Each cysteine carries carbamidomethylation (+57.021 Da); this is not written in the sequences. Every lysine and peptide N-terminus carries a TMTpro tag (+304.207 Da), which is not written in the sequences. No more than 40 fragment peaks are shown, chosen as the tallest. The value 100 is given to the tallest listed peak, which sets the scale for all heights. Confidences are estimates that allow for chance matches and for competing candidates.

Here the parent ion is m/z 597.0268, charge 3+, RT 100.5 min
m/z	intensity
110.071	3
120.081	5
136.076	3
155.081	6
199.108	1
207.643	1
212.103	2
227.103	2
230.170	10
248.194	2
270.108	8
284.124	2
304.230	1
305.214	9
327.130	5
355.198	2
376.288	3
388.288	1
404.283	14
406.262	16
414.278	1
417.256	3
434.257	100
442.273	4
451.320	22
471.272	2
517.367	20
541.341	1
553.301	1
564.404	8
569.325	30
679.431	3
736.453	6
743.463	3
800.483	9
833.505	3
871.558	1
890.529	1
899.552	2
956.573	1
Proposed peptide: VLPEGVGPGDIK
Conf.: confident, 99%
Mods: only the fixed ones; Formula: C69[13C]14H139N15[15N]4O23; Monoisotopic mass: 1788.0642 Da; Precursor error: -3.2 ppm; Matched intensity: 39%; Backbone bonds with an ion: 10 of 11; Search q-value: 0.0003; From protein: MHC class II regulatory factor RFX1 (RFX1, P22670); Residues the ladder does not order: P3-E4
Matched peaks: 212.103 internal GPG, 270.108 internal PGD, 284.124 internal PEG, 305.214 tag ion, 327.130 internal GPGD, 376.288 a1, 404.283 b1, 417.256 y5²⁺, 451.320 y1, 517.367 b2, 564.404 y2, 679.431 y3, 736.453 y4, 743.463 b4, 800.483 b5, 833.505 y5, 871.558 a6, 890.529 y6, 899.552 b6, 956.573 b7

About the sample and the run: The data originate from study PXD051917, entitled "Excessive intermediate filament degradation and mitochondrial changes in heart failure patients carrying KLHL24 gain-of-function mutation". Species of origin: Homo sapiens. The digest was prepared with trypsin. How were the spectra acquired? On Orbitrap Exploris 480, using HCD.